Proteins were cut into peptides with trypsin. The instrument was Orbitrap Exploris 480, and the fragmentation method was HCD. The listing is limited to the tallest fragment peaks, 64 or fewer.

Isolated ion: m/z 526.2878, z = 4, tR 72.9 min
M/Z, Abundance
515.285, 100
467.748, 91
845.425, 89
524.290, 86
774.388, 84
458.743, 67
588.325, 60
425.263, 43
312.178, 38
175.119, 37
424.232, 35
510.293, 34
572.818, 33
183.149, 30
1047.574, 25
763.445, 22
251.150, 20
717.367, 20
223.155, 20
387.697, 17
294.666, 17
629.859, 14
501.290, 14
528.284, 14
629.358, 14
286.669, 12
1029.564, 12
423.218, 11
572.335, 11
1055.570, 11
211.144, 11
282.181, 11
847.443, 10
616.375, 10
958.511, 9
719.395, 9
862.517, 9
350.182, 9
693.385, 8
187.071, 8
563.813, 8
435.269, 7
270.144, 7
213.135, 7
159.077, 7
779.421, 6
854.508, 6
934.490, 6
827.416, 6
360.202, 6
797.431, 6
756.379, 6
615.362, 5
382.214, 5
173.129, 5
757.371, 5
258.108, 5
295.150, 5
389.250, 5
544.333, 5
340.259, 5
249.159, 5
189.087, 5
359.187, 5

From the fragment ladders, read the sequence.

The neutral mass is 2101.122 Da for the 4+ precursor at m/z 526.2878.

y series | from C-terminus | start H2O + H+ (19.018):
y1 175.119: +156.101 = R
y2 312.178: +137.059 = H
y3 425.263: +113.085 = L/I
y4 588.325: +163.062 = Y
y5 717.367: +129.042 = E
y6 774.388: +57.021 = G
y7 845.425: +71.037 = A
y8 958.511: +113.086 = L/I
y9 1055.570: +97.059 = P
MH+ - last y ion: 1046.56 = residues not identified by this step

b fragments, read from the N-terminus, starting with one proton (1.007):
b2 251.150: +250.143 = possibly H + L/I (order not shown)
b4 435.269: +184.119 = possibly A + L/I (order not shown)
b5 572.335: +137.066 = H
b6 719.395: +147.060 = F
b8 934.490: +215.095 = possibly N + T, or Q + S (order not shown)
b9 1047.574: +113.084 = L/I

Combined: [250.143 Da][184.119 Da]HF[215.095 Da]LPLAGEYLHR. These steps give only the mass of each gap. L stands for leucine or isoleucine, which have the same mass.

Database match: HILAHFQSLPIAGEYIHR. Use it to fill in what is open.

250.143: HI, 250.143 by calculation
184.119: LA, 184.121 by calculation
215.095: QS, 215.091 by calculation
Its calculated mass is 2101.122 Da, and the precursor gives 2101.122.

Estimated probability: 99%
Fragment matches: 515.285 (b9-H2O^2), 467.748 (b8^2), 845.425 (y7), 524.290 (b9^2), 774.388 (y6), 458.743 (b8-H2O^2), 588.325 (y4), 425.263 (y3), 312.178 (y2), 175.119 (y1), 424.232 (b7^2), 572.818 (b10^2), 183.149 (int. LP-CO), 1047.574 (b9), 251.150 (b2), 717.367 (y5), 223.155 (a2), 387.697 (y6^2), 294.666 (y4^2), 629.859 (b11^2 iso1), 528.284 (y9^2), 629.358 (b11^2), 286.669 (b5^2), 1029.564 (b9-H2O), 423.218 (y7^2), 572.335 (b5), 1055.570 (y9), 211.144 (int. LP), 282.181 (int. PIA), 958.511 (y8), 719.395 (b6), 350.182 (y5-H2O^2), 693.385 (b13^2), 187.071 (int. GE), 563.813 (b10-H2O^2), 435.269 (b4), 213.135 (y3^2), 159.077 (int. GE-CO), 934.490 (b8), 827.416 (y7-H2O), 360.202 (b6^2), 756.379 (y6-H2O), 382.214 (b10^3), 258.108 (int. AGE), 295.150 (y2-NH3), 544.333 (a5), 359.187 (y5^2)
Likely interfering peptide: STVFNLLTR/2 at m/z 525.80, with 189.087 (b2), 389.250 (y3), 616.375 (y5), 763.445 (y6), 862.517 (y7)